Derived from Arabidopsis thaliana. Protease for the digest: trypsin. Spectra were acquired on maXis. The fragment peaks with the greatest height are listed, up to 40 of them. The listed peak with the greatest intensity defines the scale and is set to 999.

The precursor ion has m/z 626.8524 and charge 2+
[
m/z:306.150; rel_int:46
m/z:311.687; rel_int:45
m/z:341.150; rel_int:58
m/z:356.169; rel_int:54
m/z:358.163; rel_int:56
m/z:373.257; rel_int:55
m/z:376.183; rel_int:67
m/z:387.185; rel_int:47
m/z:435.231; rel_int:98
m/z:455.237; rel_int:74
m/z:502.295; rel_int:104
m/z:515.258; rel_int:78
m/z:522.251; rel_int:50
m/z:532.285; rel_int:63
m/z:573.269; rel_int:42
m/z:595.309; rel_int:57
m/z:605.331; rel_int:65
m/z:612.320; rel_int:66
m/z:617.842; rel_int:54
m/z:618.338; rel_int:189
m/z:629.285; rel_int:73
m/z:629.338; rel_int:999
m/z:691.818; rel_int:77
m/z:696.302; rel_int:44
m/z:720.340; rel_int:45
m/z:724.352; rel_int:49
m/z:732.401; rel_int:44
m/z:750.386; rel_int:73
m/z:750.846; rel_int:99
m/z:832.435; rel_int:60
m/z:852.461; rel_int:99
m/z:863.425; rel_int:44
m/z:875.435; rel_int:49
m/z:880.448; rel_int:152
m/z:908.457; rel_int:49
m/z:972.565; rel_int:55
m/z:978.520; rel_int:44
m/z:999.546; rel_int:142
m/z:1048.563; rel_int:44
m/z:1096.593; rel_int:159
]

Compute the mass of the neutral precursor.
1251.690 Da, found by subtracting 1.00728 from the m/z and multiplying the difference by 2.

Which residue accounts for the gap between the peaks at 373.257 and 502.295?
Between the peaks lies a gap of 129.038, matching glutamate (E), for which the residue mass is 129.043.

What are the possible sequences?
RPPGLTEEVVR
Confidence: firm
Alternative assignments: -

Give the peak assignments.
ion	m/z
b6^2+	311.687
int EEV	358.163
y3	373.257
y4	502.295
int PPGLTE	595.309
b6-NH3	605.331
p-H2O^2+	617.842
p-NH3^2+	618.338
y6	732.401
a8	852.461
b8-NH3	863.425
b8	880.448
y9	999.546
y10	1096.593

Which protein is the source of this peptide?
DEAD-box ATP-dependent RNA helicase 28 (RH28, Q9ZRZ8), residues 380 to 390 (shared; other genes: 4).

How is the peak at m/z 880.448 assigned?
For m/z 880.448, the assignment is b8: the first 8 residues (RPPGLTEE), charge 1+.

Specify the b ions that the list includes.
b6 and b8.

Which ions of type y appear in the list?
y3, y4, y6, y9 and y10.